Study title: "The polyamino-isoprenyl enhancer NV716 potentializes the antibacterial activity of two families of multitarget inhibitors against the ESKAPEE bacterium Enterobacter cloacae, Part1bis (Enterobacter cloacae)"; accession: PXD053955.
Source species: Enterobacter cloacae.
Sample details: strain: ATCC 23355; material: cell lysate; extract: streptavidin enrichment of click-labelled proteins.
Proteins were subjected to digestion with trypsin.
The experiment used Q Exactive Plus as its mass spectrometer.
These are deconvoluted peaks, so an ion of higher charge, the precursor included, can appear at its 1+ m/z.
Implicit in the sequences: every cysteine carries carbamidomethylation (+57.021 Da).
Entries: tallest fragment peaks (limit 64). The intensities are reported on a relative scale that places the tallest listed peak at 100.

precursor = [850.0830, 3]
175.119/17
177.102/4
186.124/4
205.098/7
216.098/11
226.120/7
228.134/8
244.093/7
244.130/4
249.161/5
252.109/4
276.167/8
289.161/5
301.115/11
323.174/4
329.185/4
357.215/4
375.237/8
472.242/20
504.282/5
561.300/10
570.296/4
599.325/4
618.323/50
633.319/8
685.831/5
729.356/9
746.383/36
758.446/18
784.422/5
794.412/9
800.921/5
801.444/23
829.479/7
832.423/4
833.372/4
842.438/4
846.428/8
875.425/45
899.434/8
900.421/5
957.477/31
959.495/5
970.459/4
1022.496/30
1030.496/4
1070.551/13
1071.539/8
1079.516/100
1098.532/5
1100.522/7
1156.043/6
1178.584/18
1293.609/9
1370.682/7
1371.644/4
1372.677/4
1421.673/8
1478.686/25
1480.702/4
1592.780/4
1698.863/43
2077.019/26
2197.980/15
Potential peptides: {"LDKDPPQYIGGADVGFEQGGEVTR": 0.99}
Matched intensity: 68%
Backbone bonds with an ion: 18 of 23
Order taken from the database: L1-K3, P5-Q7, G11-A12
Ions assigned:
  175.119 y1
  177.102 int GF-CO
  205.098 int GF
  226.120 int PQ
  228.134 int IGG
  244.093 int GAD
  244.130 y4-NH3++
  276.167 y2
  301.115 int GGAD
  323.174 int PPQ
  357.215 b3
  375.237 y3
  472.242 b4
  504.282 y4
  561.300 y5
  599.325 int PPQYI
  618.323 y6
  685.831 b13++
  729.356 y7-NH3
  746.383 y7
  794.412 b7
  875.425 y8
  957.477 b8
  1022.496 y9
  1030.496 y20-NH3++
  1070.551 b9
  1079.516 y10
  1178.584 y11
  1293.609 y12
  1421.673 y14
  1478.686 y15
  2077.019 y20